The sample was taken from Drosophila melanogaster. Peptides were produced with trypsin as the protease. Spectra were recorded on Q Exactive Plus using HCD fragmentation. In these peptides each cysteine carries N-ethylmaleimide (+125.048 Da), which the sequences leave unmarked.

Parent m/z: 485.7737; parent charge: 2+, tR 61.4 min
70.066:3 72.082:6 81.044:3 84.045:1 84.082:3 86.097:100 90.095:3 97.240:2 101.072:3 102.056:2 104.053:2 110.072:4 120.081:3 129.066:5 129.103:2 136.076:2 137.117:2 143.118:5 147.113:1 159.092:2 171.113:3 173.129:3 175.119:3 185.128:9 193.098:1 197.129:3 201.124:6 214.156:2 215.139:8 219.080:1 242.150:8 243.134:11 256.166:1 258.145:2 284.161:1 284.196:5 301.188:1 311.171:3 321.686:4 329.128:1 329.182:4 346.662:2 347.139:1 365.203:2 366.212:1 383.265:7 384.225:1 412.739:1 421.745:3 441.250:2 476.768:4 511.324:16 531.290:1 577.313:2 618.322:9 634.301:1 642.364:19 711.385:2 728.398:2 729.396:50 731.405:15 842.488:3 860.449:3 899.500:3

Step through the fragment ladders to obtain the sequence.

Neutral mass 969.533 Da (precursor m/z 485.7737, 2+).

y-ion ladder, read starting at the C-terminus, from H2O plus a proton (19.018):
y1 185.128: +166.110 = R(+10.01)
y2 284.196: +99.068 = V
y3 383.265: +99.069 = V
y4 511.324: +128.059 = Q
y5 642.364: +131.040 = M
y6 729.396: +87.032 = S
y7 842.488: +113.092 = L/I
y8 899.500: +57.012 = G
Whole peptide (MH+) minus the last y ion: 71.04 = A

b ladder, starting at 1.007 for a proton, read from the N-terminus:
b ion 129.066: +128.059 = a gap, perhaps Q, or A + G
b ion 242.150: +113.084 = L/I
b ion 329.182: +87.032 = S

The assignment is AGLSMQVVR(+10), and calculation gives its mass as 969.531 Da. The ladders do not distinguish L from I.

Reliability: 0.99
Peak annotations: 72.08: Imm-V; 84.05: Imm-Q-NH3; 86.10: Imm-L/I; 101.07: a2; 104.05: Imm-M; 129.07: b2; 143.12: internal-GL-CO; 171.11: internal-GL; 173.13: internal-LS-CO; 185.13: y1; 201.12: internal-LS; 214.16: a3; 219.08: internal-SM; 242.15: b3; 256.17: y4(2+); 258.15: internal-GLS; 284.20: y2; 301.19: a4; 311.17: b4-H2O; 321.69: y5(2+); 329.13: internal-SMQ-H2O; 329.18: b4; 347.14: internal-SMQ; 365.20: y6(2+); 383.27: y3; 412.74: y7-H2O(2+); 421.75: y7(2+); 441.25: y8-H2O(2+); 476.77: precursor-H2O(2+); 511.32: y4; 642.36: y5; 711.39: y6-H2O; 729.40: y6; 842.49: y7; 899.50: y8